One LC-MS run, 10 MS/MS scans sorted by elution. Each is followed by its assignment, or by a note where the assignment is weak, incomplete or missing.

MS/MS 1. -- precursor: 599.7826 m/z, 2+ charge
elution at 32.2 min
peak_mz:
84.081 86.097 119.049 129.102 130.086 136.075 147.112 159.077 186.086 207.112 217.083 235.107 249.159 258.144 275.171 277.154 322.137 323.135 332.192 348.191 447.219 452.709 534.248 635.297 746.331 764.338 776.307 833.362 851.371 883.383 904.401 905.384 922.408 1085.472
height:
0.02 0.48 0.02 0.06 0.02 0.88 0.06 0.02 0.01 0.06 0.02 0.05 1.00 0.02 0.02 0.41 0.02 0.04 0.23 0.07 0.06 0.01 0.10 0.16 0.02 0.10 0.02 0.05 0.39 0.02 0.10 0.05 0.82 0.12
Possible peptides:
1) LFSSSC[+45.9877]GPINK [90%]
Neutral mass: 1197.551 Da
Matched peaks:
immonium L/I	86.097
y_8	851.371
y_10	1085.472
y_7	764.338
b_3	348.191
y_1-18	129.102
y_1	147.112
y_8-18	833.362
y_1-17	130.086
immonium K-17	84.081
y_7-18	746.331
FSS internal	322.137

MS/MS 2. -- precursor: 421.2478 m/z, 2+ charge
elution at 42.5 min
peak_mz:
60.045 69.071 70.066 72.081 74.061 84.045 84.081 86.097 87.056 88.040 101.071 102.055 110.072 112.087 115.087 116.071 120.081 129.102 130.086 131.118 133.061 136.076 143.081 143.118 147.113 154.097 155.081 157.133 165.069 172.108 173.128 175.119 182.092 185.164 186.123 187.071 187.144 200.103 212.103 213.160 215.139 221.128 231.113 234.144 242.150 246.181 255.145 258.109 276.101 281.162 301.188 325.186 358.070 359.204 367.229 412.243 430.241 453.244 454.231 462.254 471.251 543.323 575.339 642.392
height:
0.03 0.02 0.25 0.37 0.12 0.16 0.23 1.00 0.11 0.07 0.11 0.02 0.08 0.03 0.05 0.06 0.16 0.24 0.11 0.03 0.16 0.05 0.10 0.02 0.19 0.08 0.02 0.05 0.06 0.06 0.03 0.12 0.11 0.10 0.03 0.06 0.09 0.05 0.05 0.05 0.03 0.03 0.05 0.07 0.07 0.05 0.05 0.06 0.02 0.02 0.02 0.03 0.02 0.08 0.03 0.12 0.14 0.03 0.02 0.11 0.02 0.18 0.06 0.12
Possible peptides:
1) QAVLASPR [99%]
Neutral mass: 840.481 Da
Matched peaks:
immonium L/I	86.097
immonium V	72.081
immonium P	70.066
y_5	543.323
immonium Q-17	84.045
y_4	430.241
y_6	642.392
precursor-18(2+)	412.243
y_1	175.119
b_2-18	182.092
a_1	101.071
VL-28 internal	185.164
y_3	359.204
a_2	172.108
b_2	200.103
VL internal	213.160
y_2-17	255.145
immonium S	60.045
immonium R-17	112.087
b_3-18	281.162

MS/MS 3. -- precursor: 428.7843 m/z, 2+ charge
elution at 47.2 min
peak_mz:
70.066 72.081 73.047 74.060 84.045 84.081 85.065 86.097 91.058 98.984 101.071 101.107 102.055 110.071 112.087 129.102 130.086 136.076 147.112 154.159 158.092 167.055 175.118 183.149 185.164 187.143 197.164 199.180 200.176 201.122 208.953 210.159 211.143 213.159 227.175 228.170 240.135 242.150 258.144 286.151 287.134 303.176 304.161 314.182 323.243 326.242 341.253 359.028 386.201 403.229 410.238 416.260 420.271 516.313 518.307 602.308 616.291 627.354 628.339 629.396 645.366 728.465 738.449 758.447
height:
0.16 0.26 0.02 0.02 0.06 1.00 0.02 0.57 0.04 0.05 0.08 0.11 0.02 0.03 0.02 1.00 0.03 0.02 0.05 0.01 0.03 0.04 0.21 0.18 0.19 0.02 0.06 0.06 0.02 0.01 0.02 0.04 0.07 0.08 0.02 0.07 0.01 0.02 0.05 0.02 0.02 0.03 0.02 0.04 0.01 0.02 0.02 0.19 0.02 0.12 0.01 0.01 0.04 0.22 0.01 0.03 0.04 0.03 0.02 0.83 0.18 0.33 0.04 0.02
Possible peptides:
1) KVLIVER [99%]
Neutral mass: 855.554 Da
Matched peaks:
immonium K-17	84.081
y_5	629.396
immonium L/I	86.097
y_6	728.465
immonium V	72.081
y_4	516.313
y_1	175.118
VL-28 internal	185.164
y_3	403.229
a_1	101.107
VL internal	213.159
b_2	228.170
b_2-17	211.143
LI-28 internal	199.180
immonium E-18	84.045
precursor-17(2+)	420.271
b_2-18	210.159
y_1-17	158.092
immonium R-17	112.087
y_2-17	287.134
LI internal	227.175
y_2-18	286.151
y_3-17	386.201
y_2	304.161
immonium E	102.055
VLI internal	326.242
b_3	341.253
a_2	200.176
b_3-18	323.243

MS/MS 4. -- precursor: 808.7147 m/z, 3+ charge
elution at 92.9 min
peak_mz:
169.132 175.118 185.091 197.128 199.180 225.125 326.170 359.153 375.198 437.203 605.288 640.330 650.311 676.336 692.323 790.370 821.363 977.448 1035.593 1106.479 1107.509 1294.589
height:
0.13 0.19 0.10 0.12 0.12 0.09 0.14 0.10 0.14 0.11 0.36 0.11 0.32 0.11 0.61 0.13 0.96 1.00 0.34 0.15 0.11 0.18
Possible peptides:
1) SSTTSLVEPVESTEGVESTEAER [90%]
Neutral mass: 2423.122 Da
Matched peaks:
y_9	977.448
y_7	821.363
y_6	692.323
y_5	605.288
y_1	175.118
y_12	1294.589
y_10	1106.479
VEP internal	326.170
y_3	375.198
PV-28 internal	169.132
PV internal	197.128
b_4-18	359.153

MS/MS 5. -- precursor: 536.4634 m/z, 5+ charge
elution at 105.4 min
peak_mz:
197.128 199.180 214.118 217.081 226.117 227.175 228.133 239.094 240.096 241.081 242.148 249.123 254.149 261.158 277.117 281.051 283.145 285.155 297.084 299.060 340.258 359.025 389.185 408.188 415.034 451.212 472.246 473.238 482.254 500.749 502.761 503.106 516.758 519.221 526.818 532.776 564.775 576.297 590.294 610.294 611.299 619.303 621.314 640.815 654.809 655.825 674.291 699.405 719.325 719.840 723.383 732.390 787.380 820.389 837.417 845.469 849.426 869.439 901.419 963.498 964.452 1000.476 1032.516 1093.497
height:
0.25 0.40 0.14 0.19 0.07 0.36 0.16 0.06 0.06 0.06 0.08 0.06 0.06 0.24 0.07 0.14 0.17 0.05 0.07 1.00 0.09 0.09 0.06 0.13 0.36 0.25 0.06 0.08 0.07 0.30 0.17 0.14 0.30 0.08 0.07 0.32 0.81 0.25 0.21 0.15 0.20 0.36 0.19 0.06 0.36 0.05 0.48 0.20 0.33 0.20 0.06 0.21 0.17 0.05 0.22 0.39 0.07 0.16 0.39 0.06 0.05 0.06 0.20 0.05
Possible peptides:
1) TDKDGRPVYFEELGAVNLHEM[+15.9949]NK [99%]
Neutral mass: 2677.281 Da
Matched peaks:
y_10(2+)	564.775
y_5	674.291
y_7	901.419
b_11(2+)	654.809
b_12(2+)	719.325
y_10-64(2+)	532.776
b_9(2+)	516.758
y_8(2+)	500.749
y_7(2+)	451.212
y_2	261.158
y_7-64	837.417
b_10(2+)	590.294
b_9	1032.516
y_11(2+)	621.314
b_2	217.081
y_6	787.380
b_8	869.439
GAV internal	228.133
y_5-64	610.294
y_3	408.188
y_4-18	519.221
LGA internal	242.148
y_8	1000.476
AVN internal	285.155

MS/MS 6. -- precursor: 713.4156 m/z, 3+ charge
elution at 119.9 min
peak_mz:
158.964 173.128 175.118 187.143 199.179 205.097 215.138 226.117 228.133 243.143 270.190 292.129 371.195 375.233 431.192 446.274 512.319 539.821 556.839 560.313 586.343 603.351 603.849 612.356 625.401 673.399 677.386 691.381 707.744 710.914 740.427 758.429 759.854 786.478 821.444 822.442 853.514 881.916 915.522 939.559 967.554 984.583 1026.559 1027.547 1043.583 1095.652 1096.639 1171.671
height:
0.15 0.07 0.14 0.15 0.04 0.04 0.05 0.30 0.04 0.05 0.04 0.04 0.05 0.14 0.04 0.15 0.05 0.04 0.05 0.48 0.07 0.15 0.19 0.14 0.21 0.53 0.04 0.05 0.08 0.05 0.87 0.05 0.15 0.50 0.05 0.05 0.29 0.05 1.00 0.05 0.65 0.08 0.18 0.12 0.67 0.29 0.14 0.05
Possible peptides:
1) LREILDLNKQELINASIR [99%]
Neutral mass: 2137.225 Da
Matched peaks:
y_8	915.522
b_6	740.427
y_9	1043.583
b_8	967.554
y_6	673.399
y_7	786.478
y_5	560.313
b_7	853.514
b_9	1095.652
b_5	625.401
b_10-17(2+)	603.849
y_9-17	1026.559
y_4	446.274
b_10-18(2+)	603.351
y_1	175.118
b_10(2+)	612.356
y_3	375.233
precursor-17(3+)	707.744
y_10(2+)	586.343
b_4	512.319
a_8	939.559
y_12-17(2+)	691.381
NK internal	243.143
y_10	1171.671
b_2	270.190
LN internal	228.133
b_9-17(2+)	539.821

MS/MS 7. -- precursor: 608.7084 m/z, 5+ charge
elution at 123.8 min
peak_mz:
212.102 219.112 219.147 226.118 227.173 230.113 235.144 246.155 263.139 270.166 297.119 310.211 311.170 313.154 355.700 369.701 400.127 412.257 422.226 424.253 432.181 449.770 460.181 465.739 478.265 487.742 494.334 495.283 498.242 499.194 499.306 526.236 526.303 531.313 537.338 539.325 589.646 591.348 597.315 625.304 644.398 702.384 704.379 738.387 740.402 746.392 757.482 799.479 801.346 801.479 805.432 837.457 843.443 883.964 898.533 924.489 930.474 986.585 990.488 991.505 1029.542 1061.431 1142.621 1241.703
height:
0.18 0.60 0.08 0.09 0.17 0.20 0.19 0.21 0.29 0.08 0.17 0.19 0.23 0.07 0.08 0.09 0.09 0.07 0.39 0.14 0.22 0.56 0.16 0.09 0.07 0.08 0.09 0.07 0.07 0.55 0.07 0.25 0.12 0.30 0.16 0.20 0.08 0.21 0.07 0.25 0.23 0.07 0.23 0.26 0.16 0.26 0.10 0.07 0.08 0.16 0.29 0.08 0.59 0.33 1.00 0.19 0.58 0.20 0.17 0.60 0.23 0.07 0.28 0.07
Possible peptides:
1) DM[+15.9949]HVPNTSYVIPAGYHVLVSPGYTHLR [90%]
Neutral mass: 3038.506 Da
Matched peaks:
y_7	843.443
y_8	930.474
b_4	499.194
y_7(2+)	422.226
y_16(2+)	883.964
y_10	1142.621
y_6	746.392
PAGYHV internal	625.304
PAGYH internal	526.236
VPN internal	311.170
y_9	1029.542
VIP internal	310.211
y_4	526.303
b_3	400.127
y_8(2+)	465.739
PAG internal	226.118
y_16(3+)	589.646
b_9	1061.431
y_11	1241.703

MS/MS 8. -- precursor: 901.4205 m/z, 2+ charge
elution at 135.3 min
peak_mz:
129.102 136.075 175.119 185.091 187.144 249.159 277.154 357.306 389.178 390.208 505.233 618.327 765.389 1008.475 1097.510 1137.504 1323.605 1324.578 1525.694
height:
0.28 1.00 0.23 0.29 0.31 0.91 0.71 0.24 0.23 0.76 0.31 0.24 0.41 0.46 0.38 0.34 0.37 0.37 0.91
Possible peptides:
1) YITTWENEFLDSQR [99%]
Neutral mass: 1800.826 Da
Matched peaks:
immonium Y	136.075
a_2	249.159
y_12	1525.694
y_3	390.208
b_2	277.154
y_8	1008.475
y_6	765.389
y_10	1323.605
y_9	1137.504
y_4	505.233
y_5	618.327
y_1	175.119

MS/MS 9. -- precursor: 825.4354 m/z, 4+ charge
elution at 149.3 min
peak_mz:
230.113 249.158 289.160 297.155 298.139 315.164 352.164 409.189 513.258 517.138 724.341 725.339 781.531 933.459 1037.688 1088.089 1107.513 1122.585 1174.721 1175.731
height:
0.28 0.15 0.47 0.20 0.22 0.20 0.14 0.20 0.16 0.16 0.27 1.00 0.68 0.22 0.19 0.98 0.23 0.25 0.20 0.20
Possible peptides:
1) GFFGLSSNNSISSNNEQDILHQKPAIIVLR [60%]
2) something unlisted [40%]
Neutral mass: 3297.712 Da
Matched peaks:
y_19(2+)	1088.089
y_7	781.531
b_11-17	1107.513
y_10+i	1175.731
NSI internal	315.164
y_10	1174.721
b_4	409.189
NSI-18 internal	297.155
y_9	1037.688
b_3	352.164

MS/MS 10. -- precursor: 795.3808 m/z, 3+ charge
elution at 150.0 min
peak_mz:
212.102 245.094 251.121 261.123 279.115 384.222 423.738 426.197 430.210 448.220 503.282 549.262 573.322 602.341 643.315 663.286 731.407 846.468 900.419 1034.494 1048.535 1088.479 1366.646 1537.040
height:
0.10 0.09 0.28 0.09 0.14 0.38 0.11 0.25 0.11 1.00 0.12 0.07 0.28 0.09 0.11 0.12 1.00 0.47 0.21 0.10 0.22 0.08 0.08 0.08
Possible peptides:
1) MFVGNNPNVDFTSDPFVNIEK [90%]
Neutral mass: 2383.121 Da
Matched peaks:
y_6-18	731.407
y_7	846.468
a_2	251.121
PNVD internal	426.197
y_9	1048.535
b_2	279.115
b_6	663.286
y_4	503.282
y_7(2+)	423.738
NP internal	212.102
y_5	602.341
b_10	1088.479

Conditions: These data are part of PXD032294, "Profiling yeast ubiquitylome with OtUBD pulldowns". The sample material stems from Saccharomyces cerevisiae. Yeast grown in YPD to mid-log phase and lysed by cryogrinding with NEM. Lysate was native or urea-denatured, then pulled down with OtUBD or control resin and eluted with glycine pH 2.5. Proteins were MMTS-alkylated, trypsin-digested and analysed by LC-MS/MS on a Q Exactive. Sample conditions: material: whole cell lysate, affinity pulldown eluate; medium: YPD; time: mid-exponential phase. Digestion protease: trypsin. Instrument used: Q Exactive.